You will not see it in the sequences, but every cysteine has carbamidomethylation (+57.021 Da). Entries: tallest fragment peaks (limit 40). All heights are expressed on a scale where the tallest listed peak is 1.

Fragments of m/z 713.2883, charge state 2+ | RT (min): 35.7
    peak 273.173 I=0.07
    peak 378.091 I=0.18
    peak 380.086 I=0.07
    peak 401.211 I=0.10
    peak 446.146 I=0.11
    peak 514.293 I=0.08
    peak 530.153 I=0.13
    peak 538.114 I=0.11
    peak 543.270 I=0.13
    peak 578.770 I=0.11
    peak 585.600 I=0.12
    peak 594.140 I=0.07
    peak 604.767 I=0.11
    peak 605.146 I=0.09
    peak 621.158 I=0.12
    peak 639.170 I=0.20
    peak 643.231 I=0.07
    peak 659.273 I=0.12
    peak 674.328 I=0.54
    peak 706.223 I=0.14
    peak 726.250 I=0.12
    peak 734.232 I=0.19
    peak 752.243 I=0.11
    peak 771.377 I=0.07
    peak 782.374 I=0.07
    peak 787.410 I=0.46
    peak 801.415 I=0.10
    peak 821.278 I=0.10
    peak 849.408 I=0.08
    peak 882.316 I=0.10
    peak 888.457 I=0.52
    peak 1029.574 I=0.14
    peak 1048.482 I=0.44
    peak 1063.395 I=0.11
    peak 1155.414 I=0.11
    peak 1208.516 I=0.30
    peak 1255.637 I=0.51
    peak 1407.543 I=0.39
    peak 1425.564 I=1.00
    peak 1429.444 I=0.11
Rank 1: CGCCTICLEPR
Estimated probability: 99%
Modifications: only the fixed ones | Formula: C54H92N18O19S4 | Calculated mass: 1424.5669 Da | Matched intensity: 58% | Protein: Putative keratin-associated protein (A0A8K1W198) | Residues: 623-633 | Precursor neutral mass: 1424.562 Da
Marked peaks:
precursor: 1425.564
y5: 674.328
y7: 888.457
y6: 787.410
y8: 1048.482
y9: 1208.516
b5: 639.170
b6-18: 734.232
b3: 378.091
b5-18: 621.158
y9^2+: 604.767
b6: 752.243
b4: 538.114
y3: 401.211
y4: 514.293

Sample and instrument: Peptides were generated by digestion with trypsin. Mass spectrometer used: timsTOF Pro.